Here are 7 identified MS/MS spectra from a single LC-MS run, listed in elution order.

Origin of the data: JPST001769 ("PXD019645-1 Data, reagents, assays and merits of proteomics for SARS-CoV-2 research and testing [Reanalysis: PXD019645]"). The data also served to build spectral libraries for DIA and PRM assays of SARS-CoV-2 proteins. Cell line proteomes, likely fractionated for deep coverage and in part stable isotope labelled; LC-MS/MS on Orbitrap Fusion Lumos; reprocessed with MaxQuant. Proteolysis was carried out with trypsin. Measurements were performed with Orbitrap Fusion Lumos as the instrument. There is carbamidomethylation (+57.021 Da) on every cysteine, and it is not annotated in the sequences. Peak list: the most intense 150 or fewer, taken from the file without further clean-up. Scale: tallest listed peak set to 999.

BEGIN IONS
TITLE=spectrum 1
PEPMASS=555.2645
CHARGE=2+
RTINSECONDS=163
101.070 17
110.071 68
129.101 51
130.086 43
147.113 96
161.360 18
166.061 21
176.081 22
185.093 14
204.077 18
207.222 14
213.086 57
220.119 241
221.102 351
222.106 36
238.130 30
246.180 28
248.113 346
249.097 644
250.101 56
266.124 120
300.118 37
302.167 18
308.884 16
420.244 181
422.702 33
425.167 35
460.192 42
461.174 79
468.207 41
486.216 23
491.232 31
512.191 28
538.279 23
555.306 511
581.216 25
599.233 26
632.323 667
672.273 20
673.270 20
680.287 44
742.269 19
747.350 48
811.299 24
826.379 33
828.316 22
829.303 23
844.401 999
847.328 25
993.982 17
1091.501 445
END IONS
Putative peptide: QHPDPDSSVK
ID confidence: confident, 99%
PTMs: none
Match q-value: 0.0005
Peaks accounted for:
m/z 147.11: y1
m/z 246.18: y2
m/z 420.24: y4
m/z 632.32: y6
m/z 747.35: y7
m/z 844.40: y8
m/z 422.70: y8 2+
m/z 491.23: y9 2+
m/z 266.12: b2
m/z 129.10: y1-H2O
m/z 130.09: y1-NH3
m/z 248.11: b2-H2O
m/z 249.10: b2-NH3
m/z 460.19: b4-H2O
m/z 461.17: b4-NH3
m/z 672.27: b6-H2O
m/z 101.07: a1
m/z 238.13: a2
m/z 185.09: internal-PD-CO
m/z 213.09: internal-PD
m/z 300.12: internal-PDS
m/z 425.17: internal-PDPD
m/z 486.22: internal-PDSSV
m/z 599.23: internal-PDPDSS
m/z 110.07: H immonium
m/z 250.10: b2-NH3 isotope

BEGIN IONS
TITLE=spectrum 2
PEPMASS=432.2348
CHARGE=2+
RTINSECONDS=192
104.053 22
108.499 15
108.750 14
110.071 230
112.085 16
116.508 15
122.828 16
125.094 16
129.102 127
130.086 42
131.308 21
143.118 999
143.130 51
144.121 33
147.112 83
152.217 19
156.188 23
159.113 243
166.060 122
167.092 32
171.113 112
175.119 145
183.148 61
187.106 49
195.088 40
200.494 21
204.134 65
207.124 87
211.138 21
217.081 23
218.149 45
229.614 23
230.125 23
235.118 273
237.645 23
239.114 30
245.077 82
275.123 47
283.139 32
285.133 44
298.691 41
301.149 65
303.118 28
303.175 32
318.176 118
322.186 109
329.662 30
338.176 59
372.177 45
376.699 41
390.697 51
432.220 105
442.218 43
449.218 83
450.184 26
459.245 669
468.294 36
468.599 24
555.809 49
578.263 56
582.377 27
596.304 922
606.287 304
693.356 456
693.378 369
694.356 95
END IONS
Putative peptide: GIPHHFR
ID confidence: fairly confident, 95%
PTMs: none
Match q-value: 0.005
Peaks accounted for:
m/z 175.12: y1
m/z 322.19: y2
m/z 459.25: y3
m/z 596.30: y4
m/z 693.36: y5
m/z 171.11: b2
m/z 442.22: y3-NH3
m/z 143.12: a2
m/z 207.12: internal-PH-CO
m/z 235.12: internal-PH
m/z 275.12: internal-HH
m/z 285.13: internal-HF
m/z 372.18: internal-PHH
m/z 110.07: H immonium
m/z 112.09: R-NH3 immonium
m/z 144.12: a2 isotope
m/z 694.36: y5 isotope

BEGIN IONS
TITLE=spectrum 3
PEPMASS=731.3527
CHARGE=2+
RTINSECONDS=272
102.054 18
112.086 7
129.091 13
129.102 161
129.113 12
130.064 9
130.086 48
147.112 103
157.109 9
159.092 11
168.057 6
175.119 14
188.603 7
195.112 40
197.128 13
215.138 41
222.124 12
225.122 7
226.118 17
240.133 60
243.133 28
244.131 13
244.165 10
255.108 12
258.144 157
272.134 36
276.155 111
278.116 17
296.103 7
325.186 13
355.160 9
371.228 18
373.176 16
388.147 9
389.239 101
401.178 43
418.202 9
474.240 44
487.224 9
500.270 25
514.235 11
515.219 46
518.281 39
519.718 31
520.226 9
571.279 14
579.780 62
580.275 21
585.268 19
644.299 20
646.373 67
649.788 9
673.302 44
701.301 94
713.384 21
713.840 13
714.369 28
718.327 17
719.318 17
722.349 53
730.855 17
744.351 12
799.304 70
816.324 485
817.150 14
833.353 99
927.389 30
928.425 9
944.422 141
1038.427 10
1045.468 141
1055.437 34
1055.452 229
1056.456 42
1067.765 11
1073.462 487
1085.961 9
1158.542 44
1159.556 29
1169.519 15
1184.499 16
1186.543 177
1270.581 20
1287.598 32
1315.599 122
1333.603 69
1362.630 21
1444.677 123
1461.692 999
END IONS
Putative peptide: RDENWDKEIEK
ID confidence: confident, 99%
PTMs: none
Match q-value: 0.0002
Peaks accounted for:
m/z 147.11: y1
m/z 276.16: y2
m/z 389.24: y3
m/z 518.28: y4
m/z 646.37: y5
m/z 474.24: y7 2+
m/z 272.13: b2
m/z 401.18: b3
m/z 515.22: b4
m/z 701.30: b5
m/z 816.32: b6
m/z 944.42: b7
m/z 1073.46: b8
m/z 1186.54: b9
m/z 1315.60: b10
m/z 129.10: y1-H2O
m/z 130.09: y1-NH3
m/z 258.14: y2-H2O
m/z 371.23: y3-H2O
m/z 500.27: y4-H2O
m/z 644.30: y10-H2O 2+
m/z 255.11: b2-NH3
m/z 799.30: b6-NH3
m/z 927.39: b7-NH3
m/z 1055.45: b8-H2O
m/z 1169.52: b9-NH3
m/z 585.27: b9-NH3 2+
m/z 649.79: b10-NH3 2+
m/z 129.11: a1
m/z 487.22: a4
m/z 673.30: a5
m/z 1045.47: a8
m/z 1287.60: a10
m/z 722.35: precursor-H2O 2+
m/z 1461.69: precursor
m/z 215.14: internal-EI-CO
m/z 225.12: internal-EI-H2O
m/z 243.13: internal-EI
m/z 244.13: internal-DK
m/z 102.05: E immonium
m/z 112.09: R-NH3 immonium
m/z 159.09: W immonium
m/z 1056.46: b8-H2O isotope

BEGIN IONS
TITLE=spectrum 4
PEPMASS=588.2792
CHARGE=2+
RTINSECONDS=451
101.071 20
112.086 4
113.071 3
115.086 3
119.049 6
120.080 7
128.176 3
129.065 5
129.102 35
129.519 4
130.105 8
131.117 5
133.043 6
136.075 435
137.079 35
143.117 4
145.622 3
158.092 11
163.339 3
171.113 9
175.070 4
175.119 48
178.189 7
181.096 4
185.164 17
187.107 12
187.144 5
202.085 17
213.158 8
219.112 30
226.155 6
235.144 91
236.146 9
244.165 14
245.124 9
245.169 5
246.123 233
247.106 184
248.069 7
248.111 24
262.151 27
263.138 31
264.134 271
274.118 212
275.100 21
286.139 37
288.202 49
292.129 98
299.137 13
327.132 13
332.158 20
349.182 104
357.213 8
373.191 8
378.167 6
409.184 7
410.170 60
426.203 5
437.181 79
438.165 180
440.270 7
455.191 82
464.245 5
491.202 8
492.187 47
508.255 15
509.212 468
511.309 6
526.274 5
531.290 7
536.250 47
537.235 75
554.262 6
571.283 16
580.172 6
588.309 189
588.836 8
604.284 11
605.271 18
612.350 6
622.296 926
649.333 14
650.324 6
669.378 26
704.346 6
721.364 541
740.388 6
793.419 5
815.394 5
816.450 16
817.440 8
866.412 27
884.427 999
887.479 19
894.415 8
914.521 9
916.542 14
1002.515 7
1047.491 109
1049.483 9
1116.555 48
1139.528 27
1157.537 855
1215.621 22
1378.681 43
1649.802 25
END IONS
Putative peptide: QYYVLCSSR
ID confidence: confident, 99%
PTMs: only the fixed ones
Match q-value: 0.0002
Peaks accounted for:
m/z 175.12: y1
m/z 262.15: y2
m/z 349.18: y3
m/z 509.21: y4
m/z 622.30: y5
m/z 721.36: y6
m/z 884.43: y7
m/z 1047.49: y8
m/z 292.13: b2
m/z 455.19: b3
m/z 554.26: b4
m/z 158.09: y1-NH3
m/z 245.12: y2-NH3
m/z 332.16: y3-NH3
m/z 491.20: y4-H2O
m/z 492.19: y4-NH3
m/z 604.28: y5-H2O
m/z 605.27: y5-NH3
m/z 866.41: y7-H2O
m/z 274.12: b2-H2O
m/z 275.10: b2-NH3
m/z 437.18: b3-H2O
m/z 438.17: b3-NH3
m/z 536.25: b4-H2O
m/z 537.24: b4-NH3
m/z 649.33: b5-H2O
m/z 101.07: a1
m/z 264.13: a2
m/z 175.07: internal-SS
m/z 185.16: internal-VL-CO
m/z 213.16: internal-VL
m/z 235.14: internal-YV-CO
m/z 248.07: internal-CS
m/z 263.14: internal-YV
m/z 299.14: internal-YY-CO
m/z 327.13: internal-YY
m/z 373.19: internal-VLC
m/z 426.20: internal-YYV
m/z 112.09: R-NH3 immonium
m/z 133.04: C(cam) immonium
m/z 136.08: Y immonium
m/z 137.08: Y immonium isotope
m/z 236.15: internal-YV-CO isotope

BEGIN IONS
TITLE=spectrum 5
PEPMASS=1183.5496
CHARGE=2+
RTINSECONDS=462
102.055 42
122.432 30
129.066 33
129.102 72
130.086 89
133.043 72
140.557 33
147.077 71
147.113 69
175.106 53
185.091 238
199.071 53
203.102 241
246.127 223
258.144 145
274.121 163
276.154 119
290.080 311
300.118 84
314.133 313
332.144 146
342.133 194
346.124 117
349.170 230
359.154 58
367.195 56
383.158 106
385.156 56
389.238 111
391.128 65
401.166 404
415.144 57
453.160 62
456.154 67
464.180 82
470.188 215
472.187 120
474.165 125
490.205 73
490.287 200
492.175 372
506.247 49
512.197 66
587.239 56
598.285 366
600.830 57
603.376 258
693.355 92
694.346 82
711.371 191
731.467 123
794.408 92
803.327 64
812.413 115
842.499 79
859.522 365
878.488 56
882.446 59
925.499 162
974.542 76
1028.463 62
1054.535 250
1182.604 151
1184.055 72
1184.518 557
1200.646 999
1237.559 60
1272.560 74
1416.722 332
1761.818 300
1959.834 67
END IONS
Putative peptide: TTECISEESEPEDQKLTLEK
ID confidence: confident, 99%
PTMs: only the fixed ones
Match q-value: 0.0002
Peaks accounted for:
m/z 147.11: y1
m/z 276.15: y2
m/z 389.24: y3
m/z 490.29: y4
m/z 603.38: y5
m/z 731.47: y6
m/z 859.52: y7
m/z 974.54: y8
m/z 1200.65: y10
m/z 600.83: y10 2+
m/z 1416.72: y12
m/z 1761.82: y15
m/z 203.10: b2
m/z 332.14: b3
m/z 492.18: b4
m/z 129.10: y1-H2O
m/z 130.09: y1-NH3
m/z 258.14: y2-H2O
m/z 842.50: y7-NH3
m/z 185.09: b2-H2O
m/z 314.13: b3-H2O
m/z 474.17: b4-H2O
m/z 803.33: b7-H2O
m/z 1959.83: b17-H2O
m/z 175.11: a2
m/z 464.18: a4
m/z 246.13: internal-CI-CO
m/z 274.12: internal-CI
m/z 290.08: internal-EC
m/z 346.12: internal-SEE
m/z 391.13: internal-TEC
m/z 470.19: internal-PEDQ
m/z 598.29: internal-PEDQK
m/z 711.37: internal-PEDQKL
m/z 102.06: E immonium
m/z 133.04: C(cam) immonium

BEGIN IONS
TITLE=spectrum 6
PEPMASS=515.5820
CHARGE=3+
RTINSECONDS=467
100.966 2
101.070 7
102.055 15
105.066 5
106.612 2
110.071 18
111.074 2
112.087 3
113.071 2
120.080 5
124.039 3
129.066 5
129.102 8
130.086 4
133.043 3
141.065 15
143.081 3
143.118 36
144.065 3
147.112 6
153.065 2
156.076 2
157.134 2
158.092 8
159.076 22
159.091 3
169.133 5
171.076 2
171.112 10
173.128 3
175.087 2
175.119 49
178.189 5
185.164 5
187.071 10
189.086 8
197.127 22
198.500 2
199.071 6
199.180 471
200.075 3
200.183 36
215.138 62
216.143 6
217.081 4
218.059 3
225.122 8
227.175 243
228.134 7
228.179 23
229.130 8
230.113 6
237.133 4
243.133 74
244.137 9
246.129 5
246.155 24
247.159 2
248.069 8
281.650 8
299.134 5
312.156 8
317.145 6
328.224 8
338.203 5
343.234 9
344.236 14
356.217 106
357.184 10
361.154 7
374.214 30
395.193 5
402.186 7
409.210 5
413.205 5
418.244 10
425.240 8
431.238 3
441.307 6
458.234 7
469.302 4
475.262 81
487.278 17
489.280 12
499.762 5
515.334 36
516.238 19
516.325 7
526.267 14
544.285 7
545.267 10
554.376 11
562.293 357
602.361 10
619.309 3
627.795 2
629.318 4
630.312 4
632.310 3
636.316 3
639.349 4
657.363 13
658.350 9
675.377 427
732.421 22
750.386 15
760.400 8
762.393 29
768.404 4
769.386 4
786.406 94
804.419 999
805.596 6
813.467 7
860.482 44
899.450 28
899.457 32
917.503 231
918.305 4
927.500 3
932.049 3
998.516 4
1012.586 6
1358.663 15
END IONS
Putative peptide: GESCLVHCLAGVSR
ID confidence: fairly confident, 90%
PTMs: only the fixed ones
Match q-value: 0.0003
Peaks accounted for:
m/z 175.12: y1
m/z 418.24: y4
m/z 489.28: y5
m/z 602.36: y6
m/z 762.39: y7
m/z 899.45: y8
m/z 998.52: y9
m/z 499.76: y9 2+
m/z 636.32: y11 2+
m/z 1358.66: y12
m/z 187.07: b2
m/z 158.09: y1-NH3
m/z 159.08: a2
m/z 102.06: E immonium
m/z 110.07: H immonium
m/z 112.09: R-NH3 immonium
m/z 133.04: C(cam) immonium
m/z 111.07: H immonium isotope

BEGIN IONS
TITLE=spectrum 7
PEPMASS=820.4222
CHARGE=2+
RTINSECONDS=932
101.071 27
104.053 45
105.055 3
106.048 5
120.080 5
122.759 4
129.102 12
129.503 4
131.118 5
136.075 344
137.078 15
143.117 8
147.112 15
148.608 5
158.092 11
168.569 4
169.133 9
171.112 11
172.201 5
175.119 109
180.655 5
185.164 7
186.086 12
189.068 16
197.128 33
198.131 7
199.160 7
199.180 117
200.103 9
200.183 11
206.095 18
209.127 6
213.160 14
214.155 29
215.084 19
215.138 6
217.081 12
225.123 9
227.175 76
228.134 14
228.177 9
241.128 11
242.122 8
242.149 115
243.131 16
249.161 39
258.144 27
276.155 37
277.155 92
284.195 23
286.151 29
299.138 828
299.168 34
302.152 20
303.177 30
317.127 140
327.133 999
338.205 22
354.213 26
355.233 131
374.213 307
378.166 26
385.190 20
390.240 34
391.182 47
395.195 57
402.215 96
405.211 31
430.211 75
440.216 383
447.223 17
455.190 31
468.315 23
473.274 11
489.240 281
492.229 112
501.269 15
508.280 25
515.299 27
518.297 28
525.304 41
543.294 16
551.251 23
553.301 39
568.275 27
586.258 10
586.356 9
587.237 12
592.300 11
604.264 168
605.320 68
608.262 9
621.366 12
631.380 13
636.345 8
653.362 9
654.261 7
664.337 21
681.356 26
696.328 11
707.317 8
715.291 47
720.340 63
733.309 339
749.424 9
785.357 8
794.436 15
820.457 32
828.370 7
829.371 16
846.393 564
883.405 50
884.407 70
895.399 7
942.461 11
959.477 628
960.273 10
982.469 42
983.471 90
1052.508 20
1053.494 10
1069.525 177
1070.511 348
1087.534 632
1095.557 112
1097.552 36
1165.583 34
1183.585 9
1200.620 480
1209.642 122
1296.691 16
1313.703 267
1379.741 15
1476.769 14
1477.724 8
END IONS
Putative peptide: YYLIQLLEDDAQR
ID confidence: confident, 99%
PTMs: none
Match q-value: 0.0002
Peaks accounted for:
m/z 175.12: y1
m/z 303.18: y2
m/z 374.21: y3
m/z 489.24: y4
m/z 604.26: y5
m/z 733.31: y6
m/z 846.39: y7
m/z 959.48: y8
m/z 1087.53: y9
m/z 1200.62: y10
m/z 1313.70: y11
m/z 1476.77: y12
m/z 327.13: b2
m/z 440.22: b3
m/z 553.30: b4
m/z 681.36: b5
m/z 794.44: b6
m/z 158.09: y1-NH3
m/z 286.15: y2-NH3
m/z 586.26: y5-H2O
m/z 587.24: y5-NH3
m/z 829.37: y7-NH3
m/z 1069.53: y9-H2O
m/z 1070.51: y9-NH3
m/z 1183.59: y10-NH3
m/z 592.30: y10-NH3 2+
m/z 664.34: b5-NH3
m/z 299.14: a2
m/z 525.30: a4
m/z 653.36: a5
m/z 199.18: internal-LI-CO
m/z 200.10: internal-AQ
m/z 214.16: internal-IQ-CO
m/z 215.14: internal-LE-CO
m/z 225.12: internal-LE-H2O
m/z 227.18: internal-LI
m/z 242.15: internal-IQ
m/z 243.13: internal-LE
m/z 249.16: internal-YL-CO
m/z 277.16: internal-YL
m/z 355.23: internal-LIQ
m/z 390.24: internal-YLI
m/z 468.32: internal-LIQL
m/z 518.30: internal-YLIQ
m/z 101.07: Q immonium
m/z 136.08: Y immonium
m/z 137.08: Y immonium isotope
m/z 200.18: internal-LI-CO isotope
m/z 228.18: internal-LI isotope